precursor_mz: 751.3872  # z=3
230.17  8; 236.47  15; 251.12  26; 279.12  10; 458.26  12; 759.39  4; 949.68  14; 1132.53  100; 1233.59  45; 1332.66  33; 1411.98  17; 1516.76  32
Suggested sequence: MFTGSIVALVTPMDEKGNVSR (prob. 90%)
PTMs: none; Molecular formula: C97H162N26O31S2; Monoisotopic mass: 2251.1341 Da; Intensity explained: 78%; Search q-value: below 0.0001; Neutral mass: 2251.140 Da; Order not fixed by the main ion series: M1-F2, T3-V7, A8-L9, P12-R21
Peaks accounted for:
a2 251.12
b2 279.12
y10 1132.53
y11 1233.59
y12 1332.66
y14 1516.76

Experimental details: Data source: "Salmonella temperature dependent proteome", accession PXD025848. The sample material stems from Salmonella enterica subsp. enterica serovar Typhimurium str. 14028S. Experimental condition: strain: 14028s (NCTC 12023); genotype: wild type; material: whole cell lysate; treatment: growth temperature 20 °C; medium: LB medium. Digestion enzyme: trypsin. Instrument = Q Exactive.